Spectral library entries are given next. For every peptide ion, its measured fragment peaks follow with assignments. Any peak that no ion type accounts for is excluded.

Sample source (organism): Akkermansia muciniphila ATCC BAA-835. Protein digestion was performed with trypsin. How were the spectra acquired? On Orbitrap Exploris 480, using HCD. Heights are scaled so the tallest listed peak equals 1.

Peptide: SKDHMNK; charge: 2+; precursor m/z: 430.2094
> 104.053 0.02 [Imm-M]
> 110.071 0.04 [Imm-H]
> 129.102 1.00 [y1-H2O]
> 130.087 0.10 [y1-NH3]
> 147.113 0.12 [y1]
> 198.124 0.04 [b2-H2O]
> 199.107 0.04 [b2-NH3]
> 216.135 0.10 [b2]
> 243.144 0.02 [y2-H2O]
> 244.129 0.05 [y2-NH3]
> 253.093 0.12 [internal-DH]
> 261.156 0.12 [y2]
> 269.107 0.05 [internal-HM]
> 313.151 0.04 [b3-H2O]
> 322.641 0.02 [y5++]
> 331.161 0.06 [b3]
> 357.156 0.03 [b6++]
> 378.182 0.05 [y6-NH3++]
> 383.148 0.02 [internal-HMN]
> 384.134 0.14 [internal-DHM]
> 386.693 0.09 [y6++]
> 392.196 0.13 [y3]
> 421.202 0.13 [parent-H2O++]
> 421.697 0.14 [parent-NH3++]
> 440.225 0.06 [a4]
> 468.220 0.09 [b4]
> 498.177 0.06 [internal-DHMN]
> 512.232 0.04 [y4-NH3]
> 529.255 0.18 [y4]
> 581.249 0.02 [b5-H2O]
> 599.262 0.10 [b5]
> 626.271 0.07 [y5-H2O]
> 627.259 0.08 [y5-NH3]
> 644.282 0.47 [y5]
> 696.279 0.05 [b6-NH3]
> 713.303 0.08 [b6]
How sure: high

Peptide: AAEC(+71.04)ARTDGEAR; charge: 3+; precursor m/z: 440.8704
> 102.055 0.06 [Imm-E]
> 112.087 0.02 [Imm-R-NH3]
> 115.087 0.30 [a2]
> 143.081 0.19 [b2]
> 158.092 0.02 [y1-NH3]
> 173.093 0.04 [internal-AE-CO]
> 175.119 0.10 [y1]
> 201.088 0.04 [internal-AE]
> 229.131 0.02 [y2-NH3]
> 246.156 0.22 [y2]
> 265.120 0.04 [y5-H2O++]
> 304.094 0.02 [internal-EC(+71.04)]
> 402.191 0.02 [internal-C(+71.04)AR]
> 402.702 0.07 [y7++]
> 432.218 0.12 [y4]
> 438.220 0.17 [y8++]
> 516.734 0.04 [y9-NH3++]
> 525.243 0.48 [y9++]
> 547.246 0.02 [y5]
> 580.760 0.14 [y10-H2O++]
> 589.765 1.00 [y10++]
> 616.773 0.02 [y11-NH3++]
> 625.282 0.50 [y11++]
> 630.284 0.02 [y6-H2O]
> 858.408 0.02 [y8-NH3]
How sure: fairly high

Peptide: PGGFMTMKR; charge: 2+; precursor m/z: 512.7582
> 101.107 0.02 [Imm-K]
> 104.053 0.03 [Imm-M]
> 120.081 0.04 [Imm-F]
> 127.086 0.08 [a2]
> 155.081 0.16 [b2]
> 175.119 0.18 [y1]
> 212.103 0.16 [b3]
> 262.118 0.02 [internal-GGF]
> 286.188 0.02 [y2-NH3]
> 303.215 0.03 [y2]
> 331.176 0.16 [a4]
> 359.171 0.08 [b4]
> 407.210 0.02 [y6++]
> 434.256 0.06 [y3]
> 435.720 0.06 [y7++]
> 462.218 0.02 [a5]
> 464.231 0.15 [y8++]
> 490.210 0.02 [b5]
> 503.750 0.04 [parent-H2O++]
> 535.307 0.18 [y4]
> 573.249 0.02 [b6-H2O]
> 666.348 0.32 [y5]
> 813.414 0.11 [y6]
> 870.433 0.35 [y7]
> 909.450 0.02 [y8-H2O]
> 910.429 0.06 [y8-NH3]
> 927.454 1.00 [y8]
How sure: high